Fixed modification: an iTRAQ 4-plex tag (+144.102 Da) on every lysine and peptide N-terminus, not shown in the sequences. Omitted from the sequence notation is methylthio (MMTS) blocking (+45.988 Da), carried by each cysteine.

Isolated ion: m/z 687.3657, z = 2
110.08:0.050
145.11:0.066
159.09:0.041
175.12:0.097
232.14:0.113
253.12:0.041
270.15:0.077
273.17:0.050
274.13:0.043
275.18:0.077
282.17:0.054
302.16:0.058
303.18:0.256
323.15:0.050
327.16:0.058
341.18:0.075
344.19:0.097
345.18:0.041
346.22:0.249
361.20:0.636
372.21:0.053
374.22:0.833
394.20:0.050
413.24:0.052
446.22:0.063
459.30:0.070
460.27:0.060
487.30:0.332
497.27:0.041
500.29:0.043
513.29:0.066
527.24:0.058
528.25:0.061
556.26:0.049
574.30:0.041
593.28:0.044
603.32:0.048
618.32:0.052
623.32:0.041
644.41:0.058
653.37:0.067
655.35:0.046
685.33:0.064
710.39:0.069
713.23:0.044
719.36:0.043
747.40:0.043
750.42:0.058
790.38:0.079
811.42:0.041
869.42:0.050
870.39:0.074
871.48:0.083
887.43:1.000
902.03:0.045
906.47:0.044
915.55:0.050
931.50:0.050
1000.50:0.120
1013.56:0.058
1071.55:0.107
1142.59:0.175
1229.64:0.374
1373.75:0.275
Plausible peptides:
#1 SAAIPATAADWR (99%)
PTMs: only the fixed ones
Elemental formula: C58[13C]3H96N17[15N]O18
Precursor error: -3.8 ppm
Matched intensity: 59%
Backbone bonds with an ion: 8 of 11
Neutral mass: 1372.717 Da
Residues the ladder does not order: T7-D10
Explained peaks:
y8 887.43
b3 374.22
y2 361.20
b4 487.30
b2 303.18
a3 346.22
y11 1142.59
y9 1000.50
b1 232.14
y10 1071.55
y1 175.12
y7 790.38
a2 275.18
internal-PATA 341.18
a4 459.30
internal-PATAAD 527.24
y8-H2O 869.42
y6 719.36

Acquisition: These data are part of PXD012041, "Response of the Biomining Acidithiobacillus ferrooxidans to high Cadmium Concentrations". The sample derives from Acidithiobacillus ferrooxidans ATCC 53993. Digestion protease: trypsin. Spectra from TripleTOF 5600.